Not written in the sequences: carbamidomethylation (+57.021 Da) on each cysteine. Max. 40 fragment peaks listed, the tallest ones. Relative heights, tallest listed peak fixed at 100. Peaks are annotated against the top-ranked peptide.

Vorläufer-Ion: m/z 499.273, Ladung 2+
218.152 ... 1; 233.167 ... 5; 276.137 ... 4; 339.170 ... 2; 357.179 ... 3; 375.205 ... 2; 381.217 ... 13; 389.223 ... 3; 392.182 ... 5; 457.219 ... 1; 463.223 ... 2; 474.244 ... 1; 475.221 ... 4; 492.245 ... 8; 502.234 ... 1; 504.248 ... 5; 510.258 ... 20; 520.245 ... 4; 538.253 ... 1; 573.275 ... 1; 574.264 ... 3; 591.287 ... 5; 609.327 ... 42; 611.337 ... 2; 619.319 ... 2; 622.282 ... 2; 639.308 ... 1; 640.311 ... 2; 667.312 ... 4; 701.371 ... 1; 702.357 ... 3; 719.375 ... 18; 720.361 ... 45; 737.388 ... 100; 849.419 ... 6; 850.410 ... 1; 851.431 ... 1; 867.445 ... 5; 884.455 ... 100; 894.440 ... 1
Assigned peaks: y2 = 218.152, a2 = 233.167, int. FQ = 276.137, int. QVE-H2O = 339.170, int. QVE = 357.179, int. FQV = 375.205, y3 = 381.217, b3 = 389.223, int. VEY = 392.182, int. VEYA = 463.223, y4-H2O = 492.245, int. FQVE = 504.248, y4 = 510.258, int. QVEY = 520.245, y5 = 609.327, y6-H2O = 719.375, y6-NH3 = 720.361, y6 = 737.388, b7 = 851.431, y7 = 884.455
Sequence: IFQVEYAK, probability 99%
Formula: C48H72N10O13; Monoisotopic mass: 996.5280 Da; Bond coverage: 7 of 7; Source protein: Proteasome subunit alpha type-3 (AM587_10014140, W2GAZ9); Position in protein: 21-28; Stretches of unproven order: none

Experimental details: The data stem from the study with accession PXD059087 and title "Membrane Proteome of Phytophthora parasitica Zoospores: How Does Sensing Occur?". Sample from Phytophthora nicotianae. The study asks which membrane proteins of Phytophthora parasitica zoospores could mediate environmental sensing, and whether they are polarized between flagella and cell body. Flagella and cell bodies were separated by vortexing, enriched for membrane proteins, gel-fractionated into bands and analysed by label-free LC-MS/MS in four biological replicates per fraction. Sample conditions: material: zoospore flagella membrane fraction; time: zoospore stage; medium: V8 liquid medium, then 2% water agar for 7 days, zoospores released in water; extract: membrane-enriched (Mem-PER), SDS-PAGE gel band in-gel tryptic digest. Protease for the digest: trypsin. The data come from timsTOF Pro.